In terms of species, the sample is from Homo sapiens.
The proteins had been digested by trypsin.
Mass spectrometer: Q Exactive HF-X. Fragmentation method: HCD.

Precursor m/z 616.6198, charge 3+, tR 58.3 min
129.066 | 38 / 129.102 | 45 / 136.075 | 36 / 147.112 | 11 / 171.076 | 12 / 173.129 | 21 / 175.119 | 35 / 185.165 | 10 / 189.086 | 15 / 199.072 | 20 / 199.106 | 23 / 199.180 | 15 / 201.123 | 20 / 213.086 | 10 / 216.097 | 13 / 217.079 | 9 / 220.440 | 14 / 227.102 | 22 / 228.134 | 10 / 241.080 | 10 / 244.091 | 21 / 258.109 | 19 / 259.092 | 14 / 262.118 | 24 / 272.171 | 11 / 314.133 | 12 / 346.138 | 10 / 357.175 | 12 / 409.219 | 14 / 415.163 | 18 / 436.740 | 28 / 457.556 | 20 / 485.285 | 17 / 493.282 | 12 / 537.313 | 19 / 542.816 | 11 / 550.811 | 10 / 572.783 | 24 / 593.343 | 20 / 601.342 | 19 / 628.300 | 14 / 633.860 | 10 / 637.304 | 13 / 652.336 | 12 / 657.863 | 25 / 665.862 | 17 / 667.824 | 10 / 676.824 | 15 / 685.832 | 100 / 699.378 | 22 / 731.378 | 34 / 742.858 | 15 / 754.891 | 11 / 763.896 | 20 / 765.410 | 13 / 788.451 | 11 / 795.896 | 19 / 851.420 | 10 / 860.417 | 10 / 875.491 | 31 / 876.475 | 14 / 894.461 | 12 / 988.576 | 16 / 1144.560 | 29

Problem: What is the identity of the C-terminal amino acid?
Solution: R (arginine).

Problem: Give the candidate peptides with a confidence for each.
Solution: ESFNPESYELDKSFR
Reliability: firm
Other candidates: none in contention

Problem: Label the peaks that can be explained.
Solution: imm. Y 136.075, y(1) 175.119, a(2) 189.086, b(2)-H2O 199.072, b(2) 217.079, int PES 314.133, b(3)-H2O 346.138, y(3) 409.219, y(4) 537.313, y(9)++ 572.783, y(10)-H2O++ 628.300, y(10)++ 637.304, y(5) 652.336, y(11)-H2O++ 676.824, y(11)++ 685.832, y(12)++ 742.858, y(7) 894.461, y(9) 1144.560

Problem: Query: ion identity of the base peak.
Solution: The m/z 685.832 peak is y(11)++, meaning the last 11 residues (PESYELDKSFR), charge 2+.